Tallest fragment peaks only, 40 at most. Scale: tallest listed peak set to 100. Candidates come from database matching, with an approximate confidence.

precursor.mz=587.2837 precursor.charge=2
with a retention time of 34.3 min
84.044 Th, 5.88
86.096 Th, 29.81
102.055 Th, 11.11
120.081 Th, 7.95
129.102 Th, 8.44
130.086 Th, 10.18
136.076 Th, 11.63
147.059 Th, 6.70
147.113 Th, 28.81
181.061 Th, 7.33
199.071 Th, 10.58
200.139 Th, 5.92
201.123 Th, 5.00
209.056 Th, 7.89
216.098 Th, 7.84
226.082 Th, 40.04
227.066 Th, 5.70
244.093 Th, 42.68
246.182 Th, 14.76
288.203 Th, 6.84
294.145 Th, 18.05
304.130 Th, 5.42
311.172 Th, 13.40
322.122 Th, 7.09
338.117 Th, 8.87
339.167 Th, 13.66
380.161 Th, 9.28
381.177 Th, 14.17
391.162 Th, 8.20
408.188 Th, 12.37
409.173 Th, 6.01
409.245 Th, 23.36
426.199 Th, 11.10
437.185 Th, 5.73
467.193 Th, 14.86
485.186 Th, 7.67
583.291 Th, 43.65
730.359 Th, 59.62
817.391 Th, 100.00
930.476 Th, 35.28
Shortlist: {"ENLSFC[+71.0371]YVK": "high"}
Modified residues: propionamide on C6
Molecular formula: C53H80N12O16S
Monoisotopic mass: 1172.5536 Da
Precursor error: -0.6 ppm
Bond coverage: 7 of 8
Marked peaks: 817.391 is y6 | 730.359 is y5 | 583.291 is y4 | 244.093 is b2 | 226.082 is b2-H2O | 930.476 is y7 | 86.096 is L/I immonium | 147.113 is y1 | 409.245 is y3 | 246.182 is y2 | 339.167 is b3-H2O | 136.076 is Y immonium | 102.055 is a1 | 426.199 is b4-H2O | 130.086 is y1-NH3 | 338.117 is int C[+71.0371]Y | 129.102 is y1-H2O | 120.081 is F immonium | 216.098 is a2 | 485.186 is int FC[+71.0371]Y | 322.122 is int FC[+71.0371] | 84.044 is E-H2O immonium | 437.185 is int C[+71.0371]YV | 227.066 is b2-NH3 | 201.123 is int LS

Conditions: Sample species: Prevotella intermedia ATCC 25611 = DSM 20706. Experimental condition: strain: ATCC 25611. The digestion used trypsin. The experiment used Orbitrap Fusion Lumos as its mass spectrometer.